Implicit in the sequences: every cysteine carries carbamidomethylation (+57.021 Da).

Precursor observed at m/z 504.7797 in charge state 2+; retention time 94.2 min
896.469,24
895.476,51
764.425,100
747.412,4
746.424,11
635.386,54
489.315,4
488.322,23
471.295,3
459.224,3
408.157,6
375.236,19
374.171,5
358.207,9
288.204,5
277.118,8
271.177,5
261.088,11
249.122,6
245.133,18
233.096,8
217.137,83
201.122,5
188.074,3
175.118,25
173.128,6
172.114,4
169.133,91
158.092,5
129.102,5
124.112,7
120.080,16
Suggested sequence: IMEFLSLR, 99%
PTMs: none
Chemical formula: C46H77N11O12S
Calculated mass: 1007.5474 Da
Mass error: -2.5 ppm
Bonds covered: 7 of 7
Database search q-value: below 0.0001
From protein: 11-beta-hydroxysteroid dehydrogenase 1 (Hsd11b1, P16232)
Position in protein: 271-278
Neutral mass: 1007.545 Da
Residues whose order the peaks leave open: none
Fragment ions: y1 (175.12), y2 (288.20), y3 (375.24), y4 (488.32), y5 (635.39), y6 (764.43), y7 (895.48), b2 (245.13), b3 (374.17), y1-17 (158.09), y2-17 (271.18), y3-17 (358.21), y4-17 (471.30), y6-18 (746.42), y6-17 (747.41), a2 (217.14), int. EF (277.12), imm F (120.08)

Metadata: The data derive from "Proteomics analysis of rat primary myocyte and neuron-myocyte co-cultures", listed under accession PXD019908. Sample species: Rattus norvegicus. The study asks how sympathetic neurons affect cardiomyocyte network dynamics and conduction, using neonatal rat cardiomyocyte monocultures and sympathetic stellate neuron–cardiomyocyte co-cultures. Label-free proteomics compared co-cultures with myocyte monocultures. Only the co-culture runs are in this set. Enzymatic digestion was performed using trypsin. Data acquired on Q Exactive.